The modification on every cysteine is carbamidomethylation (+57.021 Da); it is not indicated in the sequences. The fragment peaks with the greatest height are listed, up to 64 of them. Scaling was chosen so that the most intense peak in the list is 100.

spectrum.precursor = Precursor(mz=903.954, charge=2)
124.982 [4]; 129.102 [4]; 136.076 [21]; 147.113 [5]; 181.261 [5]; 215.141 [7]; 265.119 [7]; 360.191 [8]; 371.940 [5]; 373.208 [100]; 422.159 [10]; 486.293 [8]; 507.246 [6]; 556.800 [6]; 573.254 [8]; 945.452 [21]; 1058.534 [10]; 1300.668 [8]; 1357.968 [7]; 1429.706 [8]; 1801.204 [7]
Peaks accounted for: y1 = 147.113, y3 = 373.208, y4 = 486.293, y8 = 945.452, y9 = 1058.534, y11 = 1300.668, y12 = 1429.706, b2 = 215.141, b4 = 507.246, y1-H2O = 129.102, b3-H2O = 360.191, internal TY = 265.119, internal YEE = 422.159, imm. Y = 136.076
Proposed peptides: {"LTYEEILNETDIPEK": "99%"}
Calculated mass: 1805.8935 Da | Bond coverage: 8 of 14 | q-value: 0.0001 | Precursor neutral mass: 1805.893 Da

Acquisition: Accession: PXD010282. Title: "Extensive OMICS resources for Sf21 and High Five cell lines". Species listed for the study: Spodoptera frugiperda and Trichoplusia ni. Experimental condition: strain: High Five; material: cells; extract: tryptic peptides, high pH reversed-phase prefractionated; method: MaxQuant Andromeda peak list, HCD FTMS. Proteolysis: trypsin. These are deconvoluted peaks, so an ion of higher charge, the precursor included, can appear at its 1+ m/z.